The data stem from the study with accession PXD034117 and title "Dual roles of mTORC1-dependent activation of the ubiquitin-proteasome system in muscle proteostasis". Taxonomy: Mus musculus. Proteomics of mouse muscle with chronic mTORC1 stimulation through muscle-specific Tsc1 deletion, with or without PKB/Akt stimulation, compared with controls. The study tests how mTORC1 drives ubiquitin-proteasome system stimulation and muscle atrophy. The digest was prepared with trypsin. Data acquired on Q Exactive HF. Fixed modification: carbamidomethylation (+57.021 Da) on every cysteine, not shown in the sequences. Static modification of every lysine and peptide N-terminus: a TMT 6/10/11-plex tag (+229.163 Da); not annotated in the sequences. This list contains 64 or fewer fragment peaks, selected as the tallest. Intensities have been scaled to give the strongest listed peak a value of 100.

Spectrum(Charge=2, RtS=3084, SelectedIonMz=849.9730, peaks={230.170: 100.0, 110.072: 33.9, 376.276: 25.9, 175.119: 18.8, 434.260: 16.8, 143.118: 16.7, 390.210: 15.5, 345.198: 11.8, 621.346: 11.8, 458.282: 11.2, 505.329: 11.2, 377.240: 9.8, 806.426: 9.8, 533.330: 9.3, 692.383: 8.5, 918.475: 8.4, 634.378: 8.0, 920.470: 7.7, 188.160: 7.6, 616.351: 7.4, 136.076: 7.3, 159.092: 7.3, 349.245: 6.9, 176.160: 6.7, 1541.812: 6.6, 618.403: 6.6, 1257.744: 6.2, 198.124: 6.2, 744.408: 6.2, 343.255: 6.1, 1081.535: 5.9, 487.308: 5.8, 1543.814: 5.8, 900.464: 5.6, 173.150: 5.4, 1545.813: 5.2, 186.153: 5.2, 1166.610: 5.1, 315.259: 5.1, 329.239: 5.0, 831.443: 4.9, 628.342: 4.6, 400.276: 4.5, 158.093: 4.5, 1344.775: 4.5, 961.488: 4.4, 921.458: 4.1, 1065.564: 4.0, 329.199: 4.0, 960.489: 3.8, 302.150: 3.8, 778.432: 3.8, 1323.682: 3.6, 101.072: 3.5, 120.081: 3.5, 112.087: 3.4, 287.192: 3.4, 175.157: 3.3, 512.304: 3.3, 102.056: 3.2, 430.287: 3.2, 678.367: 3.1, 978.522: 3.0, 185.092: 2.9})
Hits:
* FGVTSGSSELEK, 0.99
Modifications: only the fixed ones; Elemental formula: C69[13C]8H125N15[15N]2O25; Monoisotopic mass: 1697.9242 Da; Precursor mass error: +4.3 ppm; Share of listed intensity explained: 41%; Bonds covered: 8 of 11; Order not fixed by the main ion series: S7-E9, L10-E11
Identified fragments:
immonium E: 102.056
immonium F: 120.081
whole tag: 230.170
a1: 349.245
y1: 376.276
b1: 377.240
b2: 434.260
y2-H2O: 487.308
a3: 505.329
b3: 533.330
y3: 618.403
b4: 634.378
b6: 778.432
y7: 978.522
y8: 1065.564
b9: 1081.535
y9: 1166.610